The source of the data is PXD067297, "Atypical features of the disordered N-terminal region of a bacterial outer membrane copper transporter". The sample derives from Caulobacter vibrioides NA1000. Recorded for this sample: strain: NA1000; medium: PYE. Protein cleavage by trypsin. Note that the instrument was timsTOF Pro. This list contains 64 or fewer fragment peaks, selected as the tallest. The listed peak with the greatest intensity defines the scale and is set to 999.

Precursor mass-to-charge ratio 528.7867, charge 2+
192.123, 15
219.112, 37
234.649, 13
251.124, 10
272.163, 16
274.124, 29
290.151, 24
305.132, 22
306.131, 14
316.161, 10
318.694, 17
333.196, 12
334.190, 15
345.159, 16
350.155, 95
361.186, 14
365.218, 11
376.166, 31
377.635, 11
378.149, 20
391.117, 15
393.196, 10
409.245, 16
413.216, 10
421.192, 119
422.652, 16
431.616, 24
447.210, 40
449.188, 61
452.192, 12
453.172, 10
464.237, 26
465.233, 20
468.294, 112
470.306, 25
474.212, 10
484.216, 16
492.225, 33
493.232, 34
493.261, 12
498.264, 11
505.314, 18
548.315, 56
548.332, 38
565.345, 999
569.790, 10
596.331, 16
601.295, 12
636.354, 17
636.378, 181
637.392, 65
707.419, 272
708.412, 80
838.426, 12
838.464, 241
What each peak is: 468.294 is y4, 565.345 is y5, 636.378 is y6, 318.694 is y6++, 707.419 is y7, 838.464 is y8, 493.261 is y9++, 219.112 is b2, 350.155 is b3, 421.192 is b4, 492.225 is b5, 548.315 is y5-NH3, 474.212 is b5-H2O, 393.196 is a4, 274.124 is internal MAA, 365.218 is internal APPV
Top candidate: AFMAAPPVPR (0.99)
Formula: C49H77N13O11S
Calculated mass: 1055.5586 Da
Error: +0.2 ppm
Source protein: Aminopeptidase (CCNA_02588, A0A0H3CB14)
Residues: 170-179
Organism: Caulobacter vibrioides
Measured neutral mass: 1055.559 Da
Stretches of unproven order: P7-R10